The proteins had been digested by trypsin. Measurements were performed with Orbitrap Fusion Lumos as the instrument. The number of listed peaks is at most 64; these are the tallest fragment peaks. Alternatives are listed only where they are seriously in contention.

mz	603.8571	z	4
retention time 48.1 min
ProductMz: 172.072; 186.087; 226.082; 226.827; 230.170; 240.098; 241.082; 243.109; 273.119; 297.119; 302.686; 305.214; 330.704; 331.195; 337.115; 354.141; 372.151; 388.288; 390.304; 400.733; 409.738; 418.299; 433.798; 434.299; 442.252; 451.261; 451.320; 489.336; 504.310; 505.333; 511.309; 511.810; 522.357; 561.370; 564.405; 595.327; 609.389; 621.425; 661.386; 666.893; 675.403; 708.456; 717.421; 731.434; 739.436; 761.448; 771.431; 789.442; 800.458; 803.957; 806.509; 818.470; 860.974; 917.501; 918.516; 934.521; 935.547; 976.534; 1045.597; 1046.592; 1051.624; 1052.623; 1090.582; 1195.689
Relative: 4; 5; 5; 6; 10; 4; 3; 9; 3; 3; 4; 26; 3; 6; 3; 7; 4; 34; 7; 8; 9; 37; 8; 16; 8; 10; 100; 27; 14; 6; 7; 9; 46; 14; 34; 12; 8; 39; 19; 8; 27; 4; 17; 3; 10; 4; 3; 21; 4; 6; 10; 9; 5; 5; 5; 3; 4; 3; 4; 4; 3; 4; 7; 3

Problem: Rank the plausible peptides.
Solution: [+304.2071]-IADGQQK[+304.2071]QENQIK[+304.2071]
Posterior probability: 99%

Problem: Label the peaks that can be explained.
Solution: 186.09 [internal GQ], 243.11 [internal NQ], 305.21 [tag ion], 354.14 [internal QEN-H2O], 372.15 [internal QEN], 390.30 [a1], 418.30 [b1], 434.30 [y1-NH3], 451.32 [y1], 489.34 [b2], 561.37 [internal QK[+304.2071]], 564.41 [y2], 661.39 [b4], 666.89 [b7-NH3(2+)], 675.40 [b7(2+)], 739.44 [b8(2+)], 761.45 [a5], 771.43 [b5-H2O], 789.44 [b5], 803.96 [b9(2+)], 806.51 [y4], 818.47 [internal QK[+304.2071]QE], 860.97 [b10(2+)], 917.50 [b6], 918.52 [y5-NH3], 935.55 [y5], 1045.60 [y6-H2O], 1046.59 [y6-H2O iso1]

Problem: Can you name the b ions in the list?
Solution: b1, b2, b4, b5, b6, b7, b8, b9 and b10.

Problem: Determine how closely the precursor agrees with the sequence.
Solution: Since the calculated m/z is 603.8561, the error works out to +1.6 ppm.

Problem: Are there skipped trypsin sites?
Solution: The chain stayed uncut after K7, which makes 1.